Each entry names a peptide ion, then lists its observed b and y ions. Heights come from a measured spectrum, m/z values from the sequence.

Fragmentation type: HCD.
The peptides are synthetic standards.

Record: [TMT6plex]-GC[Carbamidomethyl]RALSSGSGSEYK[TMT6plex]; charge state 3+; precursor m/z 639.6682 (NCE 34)
- x = 270.173; h = 5; ann = y2²⁺
- x = 287.192; h = 5; ann = b1
- x = 302.165; h = 26; ann = b3²⁺
- x = 334.694; h = 2; ann = y3²⁺
- x = 337.684; h = 12; ann = b4²⁺
- x = 376.276; h = 86; ann = y1
- x = 394.226; h = 12; ann = b5²⁺
- x = 406.721; h = 2; ann = y5²⁺
- x = 437.742; h = 12; ann = b6²⁺
- x = 447.222; h = 5; ann = b2
- x = 450.237; h = 3; ann = y6²⁺
- x = 481.258; h = 14; ann = b7²⁺
- x = 509.769; h = 14; ann = b8²⁺
- x = 522.264; h = 3; ann = y8²⁺
- x = 539.339; h = 100; ann = y2
- x = 553.285; h = 17; ann = b9²⁺
- x = 581.795; h = 17; ann = b10²⁺
- x = 603.323; h = 5; ann = b3
- x = 622.322; h = 5; ann = y10²⁺
- x = 625.311; h = 33; ann = b11²⁺
- x = 668.382; h = 33; ann = y3
- x = 689.833; h = 48; ann = b12²⁺
- x = 735.891; h = 2; ann = y12²⁺
- x = 755.414; h = 17; ann = y4
- x = 812.435; h = 26; ann = y5
- x = 899.467; h = 9; ann = y6
- x = 956.489; h = 10; ann = y7
- x = 1043.521; h = 5; ann = y8
- x = 1130.553; h = 7; ann = y9

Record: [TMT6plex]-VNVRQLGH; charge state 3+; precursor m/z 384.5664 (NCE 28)
- x = 156.077; h = 84; ann = y1
- x = 213.098; h = 9; ann = y2
- x = 326.182; h = 2; ann = y3
- x = 329.239; h = 5; ann = b1
- x = 349.729; h = 11; ann = b4²⁺
- x = 412.230; h = 3; ann = y7²⁺
- x = 413.758; h = 19; ann = b5²⁺
- x = 443.282; h = 11; ann = b2
- x = 470.301; h = 16; ann = b6²⁺
- x = 498.811; h = 100; ann = b7²⁺
- x = 542.350; h = 5; ann = b3
- x = 610.342; h = 2; ann = y5
- x = 823.453; h = 3; ann = y7

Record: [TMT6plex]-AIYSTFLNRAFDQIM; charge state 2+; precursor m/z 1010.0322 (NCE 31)
- x = 150.058; h = 1; ann = y1
- x = 263.142; h = 2; ann = y2
- x = 301.207; h = 22; ann = b1
- x = 414.291; h = 22; ann = b2
- x = 577.355; h = 11; ann = b3
- x = 648.369; h = 6; ann = b9²⁺
- x = 664.387; h = 5; ann = b4
- x = 683.888; h = 2; ann = b10²⁺
- x = 757.422; h = 4; ann = b11²⁺
- x = 765.434; h = 5; ann = b5
- x = 814.935; h = 100; ann = b12²⁺
- x = 878.965; h = 28; ann = b13²⁺
- x = 880.435; h = 2; ann = y7
- x = 912.503; h = 4; ann = b6
- x = 935.507; h = 22; ann = b14²⁺
- x = 994.477; h = 2; ann = y8
- x = 1025.587; h = 4; ann = b7
- x = 1107.562; h = 2; ann = y9
- x = 1139.630; h = 1; ann = b8
- x = 1254.630; h = 2; ann = y10
- x = 1355.678; h = 2; ann = y11
- x = 1442.710; h = 3; ann = y12
- x = 1605.773; h = 2; ann = y13
- x = 1718.857; h = 2; ann = y14

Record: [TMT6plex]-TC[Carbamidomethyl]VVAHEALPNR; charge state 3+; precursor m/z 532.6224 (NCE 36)
- x = 175.119; h = 37; ann = y1
- x = 289.162; h = 3; ann = y2
- x = 331.218; h = 6; ann = b1
- x = 386.215; h = 51; ann = y3
- x = 418.722; h = 41; ann = y7²⁺
- x = 449.244; h = 30; ann = b6²⁺
- x = 454.241; h = 7; ann = y8²⁺
- x = 491.249; h = 50; ann = b2
- x = 499.299; h = 27; ann = y4
- x = 513.766; h = 39; ann = b7²⁺
- x = 549.284; h = 30; ann = b8²⁺
- x = 553.309; h = 3; ann = y10²⁺
- x = 570.336; h = 100; ann = y5
- x = 590.317; h = 78; ann = b3
- x = 605.826; h = 5; ann = b9²⁺
- x = 689.385; h = 73; ann = b4
- x = 699.378; h = 97; ann = y6
- x = 760.422; h = 100; ann = b5
- x = 836.437; h = 29; ann = y7
- x = 907.474; h = 22; ann = y8
- x = 1006.543; h = 4; ann = y9

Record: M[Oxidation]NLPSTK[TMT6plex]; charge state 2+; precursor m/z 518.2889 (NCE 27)
- x = 262.086; h = 45; ann = b2
- x = 331.208; h = 7; ann = y4²⁺
- x = 375.170; h = 48; ann = b3
- x = 376.276; h = 3; ann = y1
- x = 387.750; h = 5; ann = y5²⁺
- x = 477.323; h = 3; ann = y2
- x = 564.355; h = 5; ann = y3
- x = 661.408; h = 100; ann = y4
- x = 774.492; h = 5; ann = y5

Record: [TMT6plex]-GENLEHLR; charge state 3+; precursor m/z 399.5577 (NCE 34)
- x = 175.119; h = 37; ann = y1
- x = 213.135; h = 25; ann = y3²⁺
- x = 277.656; h = 1; ann = y4²⁺
- x = 287.192; h = 13; ann = b1
- x = 288.203; h = 33; ann = y2
- x = 334.198; h = 2; ann = y5²⁺
- x = 391.219; h = 1; ann = y6²⁺
- x = 416.234; h = 49; ann = b2
- x = 425.262; h = 68; ann = y3
- x = 455.235; h = 1; ann = b6²⁺
- x = 530.277; h = 100; ann = b3
- x = 554.305; h = 35; ann = y4
- x = 643.361; h = 15; ann = b4
- x = 667.389; h = 3; ann = y5
- x = 772.404; h = 5; ann = b5

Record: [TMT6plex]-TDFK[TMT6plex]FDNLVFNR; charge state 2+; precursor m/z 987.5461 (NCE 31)
- x = 175.119; h = 24; ann = y1
- x = 289.162; h = 5; ann = y2
- x = 331.218; h = 9; ann = b1
- x = 436.230; h = 13; ann = y3
- x = 446.245; h = 36; ann = b2
- x = 535.299; h = 4; ann = y4
- x = 593.313; h = 4; ann = b3
- x = 606.837; h = 8; ann = b6²⁺
- x = 648.383; h = 8; ann = y5
- x = 663.858; h = 3; ann = b7²⁺
- x = 691.393; h = 4; ann = y9²⁺
- x = 720.400; h = 14; ann = b8²⁺
- x = 762.426; h = 100; ann = y6
- x = 764.927; h = 98; ann = y10²⁺
- x = 769.935; h = 21; ann = b9²⁺
- x = 822.441; h = 12; ann = y11²⁺
- x = 843.469; h = 7; ann = b10²⁺
- x = 877.453; h = 8; ann = y7
- x = 900.490; h = 18; ann = b11²⁺
- x = 950.571; h = 13; ann = b4
- x = 1024.521; h = 10; ann = y8
- x = 1097.640; h = 6; ann = b5
- x = 1212.667; h = 80; ann = b6
- x = 1326.709; h = 7; ann = b7
- x = 1381.779; h = 6; ann = y9
- x = 1439.793; h = 5; ann = b8
- x = 1528.847; h = 19; ann = y10
- x = 1538.862; h = 9; ann = b9
- x = 1643.874; h = 6; ann = y11
- x = 1799.973; h = 9; ann = b11

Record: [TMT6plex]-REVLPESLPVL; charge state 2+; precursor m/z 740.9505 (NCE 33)
- x = 231.170; h = 10; ann = y2
- x = 328.223; h = 86; ann = y3
- x = 386.271; h = 2; ann = b1
- x = 412.763; h = 3; ann = b5²⁺
- x = 441.307; h = 5; ann = y4
- x = 477.285; h = 20; ann = b6²⁺
- x = 515.314; h = 3; ann = b2
- x = 520.801; h = 63; ann = b7²⁺
- x = 577.343; h = 100; ann = b8²⁺
- x = 614.382; h = 4; ann = b3
- x = 625.869; h = 57; ann = b9²⁺
- x = 675.403; h = 47; ann = b10²⁺
- x = 727.466; h = 17; ann = b4
- x = 754.435; h = 4; ann = y7
- x = 953.562; h = 7; ann = b6
- x = 1040.594; h = 18; ann = b7
- x = 1153.678; h = 52; ann = b8

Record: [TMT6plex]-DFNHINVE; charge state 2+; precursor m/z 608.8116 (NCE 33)
- x = 148.060; h = 1; ann = y1
- x = 247.129; h = 5; ann = y2
- x = 345.197; h = 3; ann = b1
- x = 361.172; h = 4; ann = y3
- x = 372.187; h = 85; ann = b4²⁺
- x = 428.729; h = 29; ann = b5²⁺
- x = 485.751; h = 100; ann = b6²⁺
- x = 492.266; h = 2; ann = b2
- x = 535.285; h = 21; ann = b7²⁺
- x = 606.308; h = 39; ann = b3
- x = 725.358; h = 1; ann = y6
- x = 743.367; h = 46; ann = b4
- x = 856.451; h = 11; ann = b5
- x = 970.494; h = 1; ann = b6

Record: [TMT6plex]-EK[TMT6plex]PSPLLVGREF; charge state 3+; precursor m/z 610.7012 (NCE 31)
- x = 166.086; h = 8; ann = y1
- x = 358.739; h = 99; ann = b2²⁺
- x = 359.213; h = 13; ann = b1
- x = 407.265; h = 4; ann = b3²⁺
- x = 450.781; h = 65; ann = b4²⁺
- x = 451.230; h = 3; ann = y3
- x = 465.774; h = 7; ann = y8²⁺
- x = 499.308; h = 4; ann = b5²⁺
- x = 508.251; h = 12; ann = y4
- x = 555.850; h = 81; ann = b6²⁺
- x = 557.816; h = 5; ann = y10²⁺
- x = 607.320; h = 19; ann = y5
- x = 612.392; h = 100; ann = b7²⁺
- x = 661.926; h = 47; ann = b8²⁺
- x = 690.437; h = 11; ann = b9²⁺
- x = 716.471; h = 6; ann = b2
- x = 720.404; h = 23; ann = y6
- x = 736.445; h = 27; ann = y11²⁺
- x = 833.488; h = 7; ann = y7
- x = 900.555; h = 4; ann = b4
- x = 930.541; h = 24; ann = y8
- x = 1017.573; h = 4; ann = y9
- x = 1114.625; h = 27; ann = y10

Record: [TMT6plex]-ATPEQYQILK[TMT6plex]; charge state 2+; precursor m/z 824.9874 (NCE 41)
- x = 301.207; h = 100; ann = b1
- x = 376.276; h = 72; ann = y1
- x = 402.255; h = 77; ann = b2
- x = 489.360; h = 52; ann = y2
- x = 602.444; h = 26; ann = y3
- x = 628.350; h = 31; ann = b4
- x = 730.502; h = 16; ann = y4
- x = 756.409; h = 40; ann = b5
- x = 893.566; h = 13; ann = y5
- x = 919.472; h = 19; ann = b6
- x = 1021.624; h = 6; ann = y6
- x = 1047.531; h = 24; ann = b7
- x = 1150.667; h = 2; ann = y7
- x = 1160.615; h = 5; ann = b8
- x = 1247.720; h = 10; ann = y8
- x = 1273.699; h = 3; ann = b9
- x = 1348.767; h = 1; ann = y9